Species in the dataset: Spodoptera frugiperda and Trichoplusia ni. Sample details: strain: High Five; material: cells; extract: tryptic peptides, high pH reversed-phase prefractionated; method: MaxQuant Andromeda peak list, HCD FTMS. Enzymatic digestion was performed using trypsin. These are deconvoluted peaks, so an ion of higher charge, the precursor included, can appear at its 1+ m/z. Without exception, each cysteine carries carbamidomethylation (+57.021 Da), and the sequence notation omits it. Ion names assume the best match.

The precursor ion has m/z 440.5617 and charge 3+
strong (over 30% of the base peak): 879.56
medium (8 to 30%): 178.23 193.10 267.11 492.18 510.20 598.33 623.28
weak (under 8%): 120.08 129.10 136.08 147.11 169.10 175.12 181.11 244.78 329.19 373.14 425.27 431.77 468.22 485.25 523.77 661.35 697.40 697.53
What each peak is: 129.10 -> y1-H2O; 147.11 -> y1; 267.11 -> b2; 468.22 -> y4-NH3; 485.25 -> y4; 492.18 -> b5-H2O; 510.20 -> b5; 598.33 -> y5; 623.28 -> b6; 697.40 -> y6
Sequences that fit: {"EHGADIVLNHSK": "99%"}
Explained intensity: 36%; Bonds covered: 6 of 11; Source protein: Uncharacterized protein LOC113492085 (LOC113492085, A0A7E5VA75); Position in protein: 197-208; Measured neutral mass: 1318.663 Da; Order not shown by the fragments: E1-H2, G3-D5, N9-S11